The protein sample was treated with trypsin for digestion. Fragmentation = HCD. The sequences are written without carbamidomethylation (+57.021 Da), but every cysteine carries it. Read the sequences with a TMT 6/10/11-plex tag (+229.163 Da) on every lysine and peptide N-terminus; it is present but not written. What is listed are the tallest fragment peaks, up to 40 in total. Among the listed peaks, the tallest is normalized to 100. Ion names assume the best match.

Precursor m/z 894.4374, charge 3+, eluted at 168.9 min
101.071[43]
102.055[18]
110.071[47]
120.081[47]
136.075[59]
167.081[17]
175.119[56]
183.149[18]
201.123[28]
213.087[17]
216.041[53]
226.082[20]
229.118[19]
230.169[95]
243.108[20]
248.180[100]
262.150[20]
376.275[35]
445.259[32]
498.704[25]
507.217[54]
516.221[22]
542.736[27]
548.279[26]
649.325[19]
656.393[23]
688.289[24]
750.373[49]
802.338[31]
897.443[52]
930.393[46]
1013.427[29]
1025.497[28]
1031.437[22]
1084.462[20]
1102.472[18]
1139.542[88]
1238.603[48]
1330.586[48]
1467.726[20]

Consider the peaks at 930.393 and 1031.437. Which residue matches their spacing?
For a gap of 101.044, the match is threonine (T), with residue mass 101.048.

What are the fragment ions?
y1: 175.119
y2: 262.150
y5: 548.279
y6: 649.325
y7: 750.373
y8: 897.443
y9: 1025.497
y10: 1139.542
y11: 1238.603
b2: 445.259
b3: 688.289
b4: 802.338
b5: 930.393
b6: 1031.437
b7: 1102.472
b9: 1330.586
b6-H2O: 1013.427
b7-H2O: 1084.462
int(LD-CO): 201.123
int(LD): 229.118
int(NQ): 243.108
imm(Q): 101.071
imm(F): 120.081
imm(Y): 136.075
imm(Y(ph)): 216.041
intact tag: 230.169

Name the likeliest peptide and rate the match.
  NTY(ph)NQTALDIVNQFTTSQASR [confident]